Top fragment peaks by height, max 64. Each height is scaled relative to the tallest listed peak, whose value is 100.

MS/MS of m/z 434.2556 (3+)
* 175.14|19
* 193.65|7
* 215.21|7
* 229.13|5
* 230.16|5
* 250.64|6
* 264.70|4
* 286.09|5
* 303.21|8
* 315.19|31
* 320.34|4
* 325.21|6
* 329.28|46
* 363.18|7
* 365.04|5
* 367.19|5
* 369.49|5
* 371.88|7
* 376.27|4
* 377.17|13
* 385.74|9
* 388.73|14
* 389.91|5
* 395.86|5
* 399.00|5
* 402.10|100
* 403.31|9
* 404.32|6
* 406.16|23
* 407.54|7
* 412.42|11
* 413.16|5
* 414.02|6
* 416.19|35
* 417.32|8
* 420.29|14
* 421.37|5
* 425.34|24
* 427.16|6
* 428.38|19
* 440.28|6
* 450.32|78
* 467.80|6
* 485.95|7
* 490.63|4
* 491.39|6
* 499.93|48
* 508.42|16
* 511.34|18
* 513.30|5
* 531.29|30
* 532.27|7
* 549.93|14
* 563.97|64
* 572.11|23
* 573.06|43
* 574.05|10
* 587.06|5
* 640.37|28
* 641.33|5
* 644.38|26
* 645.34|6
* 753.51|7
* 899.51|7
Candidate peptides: {"(+229.16)-RAAELEVQR": "almost certain"}
Modifications: a TMT 6/10/11-plex tag on the N-terminus | Elemental formula: C52[13C]4H98N17[15N]O17 | Calculated monoisotopic mass: 1299.7462 Da | Explained intensity: 54% | Bonds covered: 5 of 8 | Observed mass: 1299.745 Da | Order not fixed by the main ion series: R1-E4
Labelled peaks:
* 175.14 = y1+
* 303.21 = y2+
* 402.10 = y3+
* 531.29 = y4+
* 644.38 = y5+
* 329.28 = b4++
* 385.74 = b5++
* 899.51 = b6+
* 450.32 = b6++
* 499.93 = b7++
* 563.97 = b8++
* 440.28 = b2-NH3+
* 511.34 = b3-NH3+
* 640.37 = b4-NH3+
* 377.17 = b5-H2O++ or b5-NH3++
* 428.38 = precursor-H2O+++
* 532.27 = y4+ isotope
* 641.33 = b4-NH3+ isotope
* 645.34 = y5+ isotope

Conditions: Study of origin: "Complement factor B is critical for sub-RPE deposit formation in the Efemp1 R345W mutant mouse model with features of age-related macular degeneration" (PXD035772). The origin of the sample is Mus musculus. The enzyme used for digestion was trypsin. Tandem mass spectra were obtained on Orbitrap Fusion Lumos by means of CID fragmentation. MS2 resolution: low (0.5 m/z tolerance).